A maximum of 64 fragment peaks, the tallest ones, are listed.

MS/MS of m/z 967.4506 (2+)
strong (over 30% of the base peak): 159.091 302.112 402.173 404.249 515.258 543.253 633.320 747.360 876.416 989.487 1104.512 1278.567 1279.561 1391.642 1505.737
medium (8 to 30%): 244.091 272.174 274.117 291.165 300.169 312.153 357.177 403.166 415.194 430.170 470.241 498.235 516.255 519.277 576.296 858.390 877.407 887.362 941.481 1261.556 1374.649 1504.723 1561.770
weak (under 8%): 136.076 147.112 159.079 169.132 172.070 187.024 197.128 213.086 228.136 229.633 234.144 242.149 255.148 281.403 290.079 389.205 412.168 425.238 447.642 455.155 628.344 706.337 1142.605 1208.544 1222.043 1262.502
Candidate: GADWLLC(pam)DIENGGDLGSK
Confidence: very likely
Could also be: -
Modified residues: propionamide on C7
Chemical formula: C82H128N22O30S
Bonds covered: 14 of 17
Source protein: Pyruvate kinase (MEDL_53070, A0A8S3U4G4)
Protein positions: 311-328
Observed mass: 1932.887 Da
Residues whose order the peaks leave open: G1-D3, I9-E10
Assigned peaks: 147.112 = y(1), 234.144 = y(2), 291.165 = y(3), 404.249 = y(4), 519.277 = y(5), 576.296 = y(6), 633.320 = y(7), 747.360 = y(8), 989.487 = y(10), 1104.512 = y(11), 1278.567 = y(12), 1391.642 = y(13), 1504.723 = y(14), 244.091 = b(3), 430.170 = b(4), 543.253 = b(5), 858.390 = y(9)-H2O, 402.173 = a(4), 515.258 = a(5), 172.070 = int. NG, 272.174 = int. WL-CO, 274.117 = int. DW-CO, 290.079 = int. C(pam)D, 300.169 = int. WL, 302.112 = int. DW, 357.177 = int. IEN, 403.166 = int. LC(pam)D, 415.194 = int. DWL, 159.091 = immonium W, 1279.561 = y(12) isotope, 1505.737 = y(14) isotope

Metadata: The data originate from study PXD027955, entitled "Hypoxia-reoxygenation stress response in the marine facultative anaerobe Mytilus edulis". Species of origin: Mytilus edulis. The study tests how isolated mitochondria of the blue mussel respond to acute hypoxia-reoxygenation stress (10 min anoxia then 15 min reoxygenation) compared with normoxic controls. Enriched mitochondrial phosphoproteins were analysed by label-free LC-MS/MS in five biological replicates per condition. The sample: material: digestive gland mitochondria; extract: phosphoprotein enrichment; treatment: hypoxia-reoxygenation (10 min anoxia, 15 min reoxygenation). Proteolytic enzyme: trypsin. Mass spectrometer: Q Exactive.